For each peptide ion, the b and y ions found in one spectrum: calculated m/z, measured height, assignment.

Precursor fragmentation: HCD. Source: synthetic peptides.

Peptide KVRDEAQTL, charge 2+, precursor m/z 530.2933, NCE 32
(827.44,999) <b7+>
(233.15,739) <y2+>
(699.38,490) <b6+>
(414.22,410) <b7++>
(464.75,330) <b8++>
(132.10,290) <y1+>
(628.34,260) <b5+>
(350.19,230) <b6++>
(499.30,220) <b4+>
(928.48,90) <b8+>
(931.48,90) <y8+>
(832.42,70) <y7+>
(384.27,60) <b3+>
(314.67,30) <b5++>
(361.21,20) <y3+>

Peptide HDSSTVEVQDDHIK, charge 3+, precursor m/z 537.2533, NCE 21
(756.32,999) <b7+>
(755.37,809) <y6+>
(427.72,549) <y7++>
(378.66,460) <b7++>
(528.20,400) <b5+>
(854.44,380) <y7+>
(732.32,330) <b13++>
(428.20,300) <b8++>
(492.24,300) <y8++>
(983.48,240) <y8+>
(675.78,200) <b12++>
(378.19,180) <y6++>
(736.85,180) <y13++>
(147.11,150) <y1+>
(679.33,130) <y12++>
(314.14,120) <b6++>
(260.20,90) <y2+>
(512.28,80) <y4+>
(253.09,70) <b2+>
(541.78,60) <y9++>
(397.26,50) <y3+>
(256.64,30) <y4++>

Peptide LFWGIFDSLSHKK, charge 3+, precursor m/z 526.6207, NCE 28
(659.35,999) <y11++>
(566.31,260) <y10++>
(732.89,230) <y12++>
(261.16,140) <b2+>
(961.51,80) <y8+>
(481.26,50) <y8++>
(814.44,50) <y7+>
(537.80,40) <y9++>
(699.41,40) <y6+>
(499.30,30) <y4+>
(1131.62,30) <y10+>
(147.11,20) <y1+>
(275.21,20) <y2+>
(504.26,20) <b4+>
(350.21,10) <y6++>
(412.27,10) <y3+>
(1074.59,10) <y9+>

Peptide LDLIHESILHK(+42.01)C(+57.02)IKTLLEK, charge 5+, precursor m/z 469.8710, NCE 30
(631.02,999) <y15+++>
(656.38,360) <y10++>
(229.12,300) <b2+>
(668.72,280) <y16+++>
(147.11,230) <y1+>
(587.85,180) <y9++>
(877.50,170) <y14++>
(603.37,160) <y5+>
(389.24,130) <y3+>
(437.92,120) <y10+++>
(812.98,120) <y13++>
(276.16,110) <y2+>
(712.92,110) <y11++>
(808.42,100) <b7+>
(585.33,90) <y14+++>
(751.40,90) <b12++>
(1004.58,70) <y8+>
(475.61,50) <y11+++>
(615.34,50) <b15+++>
(731.47,50) <y6+>
(1174.69,50) <y9+>
(502.79,40) <y8++>
(542.32,40) <y13+++>
(921.50,40) <b8+>
(922.51,30) <b15++>
(342.20,20) <b3+>
(844.55,20) <y7+>

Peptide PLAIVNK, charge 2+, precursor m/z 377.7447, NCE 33
(261.16,999) <y2+>
(282.18,679) <b3+>
(360.22,559) <y3+>
(544.35,529) <y5+>
(211.14,460) <b2+>
(147.11,360) <y1+>
(657.43,310) <y6+>
(395.27,200) <b4+>
(473.31,200) <y4+>
(494.33,20) <b5+>

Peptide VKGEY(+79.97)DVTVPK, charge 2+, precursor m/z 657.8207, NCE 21
(657.26,999) <b5+>
(244.17,490) <y2+>
(1087.47,410) <y9+>
(1071.48,400) <b9+>
(228.17,240) <b2+>
(608.29,120) <y10++>
(772.29,50) <b6+>
(543.35,40) <y5+>
(343.23,30) <y3+>
(901.41,30) <y7+>
(972.41,30) <b8+>
(414.23,20) <b4+>
(544.24,20) <y9++>
(871.36,20) <b7+>
(1030.45,20) <y8+>

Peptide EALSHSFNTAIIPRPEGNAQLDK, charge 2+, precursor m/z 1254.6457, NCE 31
(1224.63,999) <y11+>
(1337.72,533) <y12+>
(1171.57,386) <b11+>
(625.29,346) <b6+>
(1181.59,346) <b22++>
(1284.66,346) <b12+>
(538.26,293) <b5+>
(1058.49,266) <b10+>
(1154.61,266) <y21++>
(1450.80,266) <y13+>
(1054.55,226) <y19++>
(1098.06,226) <y20++>
(1971.03,226) <y18+>
(745.38,200) <y7+>
(971.48,186) <y9+>
(1067.54,173) <b20++>
(1622.89,146) <y15+>
(1736.93,146) <y16+>
(1884.00,146) <y17+>
(886.41,133) <b8+>
(1124.08,133) <b21++>
(201.09,120) <b2+>
(1521.84,120) <y14+>
(986.02,107) <y18++>
(987.45,107) <b9+>
(1537.81,107) <b14+>
(772.36,93) <b7+>
(1127.58,93) <y10+>
(375.22,80) <y3+>

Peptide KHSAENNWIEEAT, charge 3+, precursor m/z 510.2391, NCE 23
(669.81,999) <b11++>
(120.07,789) <y1+>
(705.33,657) <b12++>
(605.29,539) <b10++>
(484.22,315) <b8++>
(540.76,276) <b9++>
(191.10,145) <y2+>
(391.18,92) <b7++>
(781.36,79) <b7+>
(1080.52,79) <b9+>
(967.44,66) <b8+>
(667.32,39) <b6+>
(266.16,26) <b2+>
(334.16,26) <b6++>
(553.27,26) <b5+>
(320.15,13) <y3+>

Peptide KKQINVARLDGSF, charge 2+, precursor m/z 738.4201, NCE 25
(674.37,999) <y12++>
(583.85,929) <b10++>
(1219.64,579) <y11+>
(978.50,360) <y9+>
(1091.58,350) <y10+>
(655.88,320) <b12++>
(257.20,240) <b2+>
(765.39,210) <y7+>
(612.36,180) <b11++>
(385.26,150) <b3+>
(498.34,150) <b4+>
(864.46,150) <y8+>
(526.34,90) <b9++>
(711.45,80) <b6+>
(782.49,80) <b7+>
(694.35,70) <y6+>
(938.59,60) <b8+>
(166.09,30) <y1+>

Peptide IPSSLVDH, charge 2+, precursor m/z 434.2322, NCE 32
(377.69,999) <y7++>
(657.32,779) <y6+>
(156.08,539) <y1+>
(271.10,539) <y2+>
(570.29,390) <y5+>
(754.37,290) <y7+>
(370.17,240) <y3+>
(385.21,140) <b4+>
(483.26,100) <y4+>
(211.14,70) <b2+>

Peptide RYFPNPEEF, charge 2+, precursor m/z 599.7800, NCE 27
(678.34,999) <b5+>
(904.43,450) <b7+>
(1033.47,240) <b8+>
(166.09,190) <y1+>
(467.24,170) <b3+>
(521.22,170) <y4+>
(339.67,60) <b5++>
(452.72,60) <b7++>
(295.13,50) <y2+>
(388.20,50) <b6++>
(732.32,30) <y6+>
(282.65,20) <b4++>
(320.17,20) <b2+>
(517.24,20) <b8++>
(564.29,20) <b4+>

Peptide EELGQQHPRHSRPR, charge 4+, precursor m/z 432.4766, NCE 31
(452.58,999) <y11+++>
(490.27,330) <y12+++>
(390.88,90) <y9+++>
(433.57,80) <y10+++>
(585.82,80) <y9++>
(678.36,70) <y11++>
(521.79,60) <y8++>
(348.20,50) <y8+++>
(259.09,30) <b2+>
(302.51,30) <y7+++>
(326.69,20) <y5++>
(649.85,20) <y10++>
(272.17,10) <y2+>
(533.29,10) <y13+++>

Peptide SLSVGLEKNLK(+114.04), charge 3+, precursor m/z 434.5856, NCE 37
(201.12,999) <b2+>
(261.16,819) <y1+>
(858.50,609) <y6+>
(374.24,519) <y2+>
(915.53,460) <y7+>
(616.38,390) <y4+>
(745.42,340) <y5+>
(288.16,210) <b3+>
(488.28,180) <y3+>
(429.76,100) <y6++>

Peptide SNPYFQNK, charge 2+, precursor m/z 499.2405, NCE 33
(536.28,999) <y4+>
(796.40,969) <y6+>
(398.70,819) <y6++>
(699.35,719) <y5+>
(202.08,589) <b2+>
(261.16,370) <y2+>
(389.21,220) <y3+>
(147.11,190) <y1+>
(299.14,20) <b3+>
(350.18,10) <y5++>